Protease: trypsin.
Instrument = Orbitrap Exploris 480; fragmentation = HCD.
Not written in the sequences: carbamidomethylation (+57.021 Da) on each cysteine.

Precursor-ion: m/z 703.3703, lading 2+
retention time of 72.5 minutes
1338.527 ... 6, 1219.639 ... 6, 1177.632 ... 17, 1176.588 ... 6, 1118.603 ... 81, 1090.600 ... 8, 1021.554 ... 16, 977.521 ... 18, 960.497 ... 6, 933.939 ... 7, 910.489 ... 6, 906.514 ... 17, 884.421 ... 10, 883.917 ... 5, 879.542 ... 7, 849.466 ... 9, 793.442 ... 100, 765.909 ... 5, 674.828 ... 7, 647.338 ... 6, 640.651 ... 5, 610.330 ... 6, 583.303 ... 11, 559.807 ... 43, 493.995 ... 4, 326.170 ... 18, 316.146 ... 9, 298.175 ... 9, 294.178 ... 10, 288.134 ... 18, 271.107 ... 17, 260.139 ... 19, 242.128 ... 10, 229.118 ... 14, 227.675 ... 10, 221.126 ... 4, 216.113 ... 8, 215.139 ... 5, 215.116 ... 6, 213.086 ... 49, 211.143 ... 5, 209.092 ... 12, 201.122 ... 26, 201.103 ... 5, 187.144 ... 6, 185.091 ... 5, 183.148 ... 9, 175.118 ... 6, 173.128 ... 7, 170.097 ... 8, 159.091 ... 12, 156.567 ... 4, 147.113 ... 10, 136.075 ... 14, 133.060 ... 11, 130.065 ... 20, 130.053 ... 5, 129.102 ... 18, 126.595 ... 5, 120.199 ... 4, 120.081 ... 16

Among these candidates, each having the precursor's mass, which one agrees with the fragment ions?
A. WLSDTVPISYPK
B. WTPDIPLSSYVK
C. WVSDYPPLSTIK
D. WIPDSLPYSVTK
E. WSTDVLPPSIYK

Best fit: B
b and y ions matched to peaks: 3 for A, 10 for B, 3 for C, 3 for D and 3 for E.

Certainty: firm
Ions assigned: 147.11 = y1, 583.30 = y5, 793.44 = y7, 906.51 = y8, 1021.55 = y9, 1118.60 = y10, 559.81 = y10^2, 1219.64 = y11, 610.33 = y11^2, 288.13 = b2, 129.10 = y1-18, 260.14 = a2, 173.13 = int LS-28, 183.15 = int IP-28, 185.09 = int PD-28, 201.12 = int LS, 211.14 = int IP, 213.09 = int PD, 229.12 = int DI, 298.18 = int PLS, 326.17 = int PDI, 647.34 = int PLSSYV, 136.08 = imm(Y), 159.09 = imm(W)